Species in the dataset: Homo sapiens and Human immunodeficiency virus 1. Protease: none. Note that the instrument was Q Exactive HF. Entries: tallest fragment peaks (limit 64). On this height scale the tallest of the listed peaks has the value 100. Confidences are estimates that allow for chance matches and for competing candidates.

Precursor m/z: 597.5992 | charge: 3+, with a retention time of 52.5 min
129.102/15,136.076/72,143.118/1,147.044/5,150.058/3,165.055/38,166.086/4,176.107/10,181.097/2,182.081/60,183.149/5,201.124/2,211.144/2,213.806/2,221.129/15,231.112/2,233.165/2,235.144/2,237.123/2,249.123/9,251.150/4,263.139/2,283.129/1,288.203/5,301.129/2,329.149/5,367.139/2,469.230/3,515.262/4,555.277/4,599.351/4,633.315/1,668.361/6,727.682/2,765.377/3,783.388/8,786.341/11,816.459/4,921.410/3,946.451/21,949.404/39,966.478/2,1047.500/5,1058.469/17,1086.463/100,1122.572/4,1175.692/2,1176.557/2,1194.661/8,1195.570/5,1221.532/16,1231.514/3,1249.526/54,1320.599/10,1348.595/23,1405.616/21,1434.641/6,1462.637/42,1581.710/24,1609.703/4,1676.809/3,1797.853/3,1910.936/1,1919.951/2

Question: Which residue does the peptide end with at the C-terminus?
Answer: Tyrosine, Y.

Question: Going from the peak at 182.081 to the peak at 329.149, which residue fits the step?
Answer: That is a gap of 147.068, so it matches phenylalanine (F) (residue mass 147.068).

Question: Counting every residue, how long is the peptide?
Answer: Residues: 14.

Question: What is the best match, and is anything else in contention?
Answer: RYYSSEYHYVGGFY (prob. 99%)

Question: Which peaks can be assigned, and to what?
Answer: immonium Y 136.076; y1 182.081; int YV-CO 235.144; int YV 263.139; int YH 301.129; y2 329.149; b6 786.341; a7 921.410; b7 949.404; a8 1058.469; b8 1086.463; a9 1221.532; b9-H2O 1231.514; b9 1249.526; a10 1320.599; b10 1348.595; b11 1405.616; a12 1434.641; b12 1462.637; a13 1581.710; b13 1609.703
Probable second peptide in the scan: FTYDLKGSTY, 2+, precursor 597.79. Ions: b2 249.123; y2 283.129; y5 555.277; y6 668.361; y7 783.388; y8 946.451; y9 1047.500